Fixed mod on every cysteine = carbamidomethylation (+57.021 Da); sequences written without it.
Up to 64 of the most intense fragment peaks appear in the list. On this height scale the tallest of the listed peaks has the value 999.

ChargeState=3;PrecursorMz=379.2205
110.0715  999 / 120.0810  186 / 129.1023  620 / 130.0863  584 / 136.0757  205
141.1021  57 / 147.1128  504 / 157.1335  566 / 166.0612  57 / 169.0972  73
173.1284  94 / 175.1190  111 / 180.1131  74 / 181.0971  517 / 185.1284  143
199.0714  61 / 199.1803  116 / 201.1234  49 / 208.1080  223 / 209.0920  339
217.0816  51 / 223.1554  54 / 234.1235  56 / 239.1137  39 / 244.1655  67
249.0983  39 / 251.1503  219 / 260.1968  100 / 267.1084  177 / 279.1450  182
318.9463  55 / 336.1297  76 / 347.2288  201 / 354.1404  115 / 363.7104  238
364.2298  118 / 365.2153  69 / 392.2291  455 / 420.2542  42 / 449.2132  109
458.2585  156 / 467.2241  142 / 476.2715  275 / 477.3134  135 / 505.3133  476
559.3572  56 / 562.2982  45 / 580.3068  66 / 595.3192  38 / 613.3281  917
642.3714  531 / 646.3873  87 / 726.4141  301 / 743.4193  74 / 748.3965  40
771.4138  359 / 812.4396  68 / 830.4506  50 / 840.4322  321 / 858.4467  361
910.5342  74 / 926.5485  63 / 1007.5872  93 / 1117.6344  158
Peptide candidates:
1) QPAILHESLK, 0.99
Modified residues: none
Calculated mass: 1134.6397 Da
Cleavages seen: 9 of 9
Observed mass: 1134.640 Da
Ions assigned:
110.07  imm H
613.33  y5
129.10  y1-H2O
130.09  y1-NH3
157.13  AI-CO internal
642.37  b6-H2O
147.11  y1
505.31  b5-H2O
392.23  b4-H2O
858.45  b8-H2O
771.41  b7-H2O
209.09  b2-NH3
726.41  y6
476.27  y4
363.71  y6++
208.11  b2-H2O
251.15  LH internal
347.23  y3
279.15  b3-H2O
267.11  HE internal
458.26  y4-H2O
185.13  AI internal
467.22  LHES internal
354.14  HES internal
260.20  y2
173.13  SL-CO internal
1007.59  y9
336.13  HES-H2O internal
910.53  y8
169.10  PA internal
199.07  ES-H2O internal
141.10  PA-CO internal
223.16  LH-CO internal
217.08  ES internal
201.12  SL internal
420.25  y7++
239.11  HE-CO internal
249.10  HE-H2O internal
595.32  y5-H2O

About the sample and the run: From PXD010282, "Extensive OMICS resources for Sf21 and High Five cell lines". The study covers Spodoptera frugiperda and Trichoplusia ni. The sample: strain: Sf21; material: cells; extract: tryptic peptides, high pH reversed-phase prefractionated; method: MaxQuant Andromeda peak list, HCD FTMS. Cleavage enzyme: trypsin. These are deconvoluted peaks, so an ion of higher charge, the precursor included, can appear at its 1+ m/z.